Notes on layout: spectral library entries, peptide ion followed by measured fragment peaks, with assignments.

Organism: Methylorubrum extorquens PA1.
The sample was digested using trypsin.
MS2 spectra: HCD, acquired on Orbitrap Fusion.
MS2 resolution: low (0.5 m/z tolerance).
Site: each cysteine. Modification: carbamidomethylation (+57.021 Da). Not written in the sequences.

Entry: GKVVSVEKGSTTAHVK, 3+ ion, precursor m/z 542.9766
129.23 75 = y_1-H2O
186.23 27 = b_2
267.06 17
285.19 22 = b_3
372.50 15
384.32 22 = b_4
388.93 13
392.93 15
399.05 16
401.36 17
405.43 16
412.03 22
413.43 15
414.51 14
417.28 15
419.75 16
420.83 15
428.50 16
430.13 17
432.83 18
436.85 22
437.68 13
439.19 15
441.22 21
444.49 18
445.64 17
448.92 17
450.72 37
451.62 21
452.63 20
453.71 29
454.78 21
456.67 17
461.63 17
463.16 19
464.92 36 = y_9++
465.95 28
466.94 27
468.01 20
469.01 21
470.11 14
472.26 15
474.13 14
478.80 20
479.76 16
481.20 18
483.69 35
484.62 13
488.91 26
496.52 17
506.87 44
507.60 27
524.68 55
525.46 15
529.49 15 = y_10++
531.90 16
536.85 20 = b_11++
622.53 43 = y_12++
648.46 15
672.14 80 = y_13++
721.52 100 = y_14++
722.54 18
800.53 27 = y_8
801.35 15 = y_8 isotope
How sure: almost certain, 99%

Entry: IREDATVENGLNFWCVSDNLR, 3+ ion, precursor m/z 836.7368
120.14 13 = imm(F)
159.13 33 = imm(W)
175.10 30 = y_1
230.12 17
301.10 14
303.24 14
342.59 13
370.53 15
387.16 35
399.62 15
402.34 16 = y_3
405.18 27
432.26 18 = y_7++
455.96 17
476.36 18
483.34 13
505.50 14
517.19 13
534.82 17
543.26 24 = b_10++
543.89 14
567.29 13 = b_5-H2O
573.38 14
586.23 18
591.34 21
604.35 84 = y_5
605.29 21 = y_5 isotope
617.49 18
634.33 13
657.20 21 = b_12++
664.29 13
686.26 22
690.12 15
703.45 42 = y_6
704.42 19 = y_6 isotope
721.89 30
730.70 51 = b_13++
731.58 14
752.62 16
785.53 21 = b_7
787.49 14
792.98 23
823.67 14 = b_14++
825.60 16
831.67 40
846.13 21
863.49 100 = y_7
864.59 45 = y_7 isotope
904.67 17
914.55 22 = b_8
943.49 77
944.60 48
970.18 13
1049.53 38 = y_8
1050.47 14 = y_8 isotope
1056.43 30
1057.61 19
1085.64 21 = b_10
1146.72 18
1169.66 20
1170.68 16
1198.63 20 = b_11
1312.62 13 = b_12
1459.76 14 = b_13
How sure: almost certain, 99%